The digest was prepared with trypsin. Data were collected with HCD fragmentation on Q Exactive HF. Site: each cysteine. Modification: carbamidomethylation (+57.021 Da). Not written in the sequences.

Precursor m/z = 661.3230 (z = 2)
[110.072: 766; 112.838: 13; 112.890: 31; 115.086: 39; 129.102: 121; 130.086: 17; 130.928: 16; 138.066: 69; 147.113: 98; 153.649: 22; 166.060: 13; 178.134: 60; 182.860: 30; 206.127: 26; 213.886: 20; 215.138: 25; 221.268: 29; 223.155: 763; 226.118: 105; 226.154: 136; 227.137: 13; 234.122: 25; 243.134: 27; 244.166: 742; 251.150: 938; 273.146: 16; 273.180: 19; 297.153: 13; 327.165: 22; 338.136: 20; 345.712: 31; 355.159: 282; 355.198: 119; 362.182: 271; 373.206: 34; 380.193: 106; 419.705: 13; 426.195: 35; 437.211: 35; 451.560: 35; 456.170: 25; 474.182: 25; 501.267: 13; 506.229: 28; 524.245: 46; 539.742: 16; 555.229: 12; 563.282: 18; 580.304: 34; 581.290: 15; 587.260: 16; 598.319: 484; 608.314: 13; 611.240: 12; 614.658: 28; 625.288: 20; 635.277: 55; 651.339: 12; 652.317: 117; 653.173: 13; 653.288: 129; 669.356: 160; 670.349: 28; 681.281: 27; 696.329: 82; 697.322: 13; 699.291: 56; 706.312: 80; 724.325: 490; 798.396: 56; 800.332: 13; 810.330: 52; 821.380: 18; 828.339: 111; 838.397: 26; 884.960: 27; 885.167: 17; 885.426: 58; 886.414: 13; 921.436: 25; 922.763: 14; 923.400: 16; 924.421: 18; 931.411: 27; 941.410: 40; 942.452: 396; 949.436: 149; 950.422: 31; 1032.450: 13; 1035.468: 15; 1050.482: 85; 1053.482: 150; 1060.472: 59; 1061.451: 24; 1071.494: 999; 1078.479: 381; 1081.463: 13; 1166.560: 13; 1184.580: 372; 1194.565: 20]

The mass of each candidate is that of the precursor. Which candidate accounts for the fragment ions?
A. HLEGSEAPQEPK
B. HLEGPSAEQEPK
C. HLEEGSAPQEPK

Option A: HLEGSEAPQEPK.

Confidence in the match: 0.99
Labelled peaks: 1071.494 [y10], 251.150 [b2], 110.072 [imm. H], 223.155 [a2], 244.166 [y2], 724.325 [b7], 598.319 [y5], 942.452 [y9], 1078.479 [b10], 1184.580 [y11], 355.159 [internal-PQE], 362.182 [b3-H2O], 669.356 [y6], 1053.482 [y10-H2O], 949.436 [b9], 226.154 [y2-H2O], 653.288 [b6], 129.102 [y1-H2O], 355.198 [y3-H2O], 652.317 [prec-H2O++], 380.193 [b3], 226.118 [internal-PQ], 147.113 [y1], 1050.482 [a10], 696.329 [a7], 706.312 [b7-H2O], 1060.472 [b10-H2O], 885.426 [y8], 798.396 [y7], 635.277 [b6-H2O], 524.245 [b5], 426.195 [internal-EAPQ], 437.211 [b4], 373.206 [y3], 580.304 [y5-H2O], 243.134 [internal-LE], 215.138 [internal-LE-CO], 921.436 [a9], 1061.451 [b10-NH3], 821.380 [b8], 130.086 [y1-NH3], 539.742 [b10++], 581.290 [y5-NH3], 297.153 [internal-APQ], 1166.560 [y11-H2O], 227.137 [y2-NH3], 501.267 [y4], 651.339 [y6-H2O]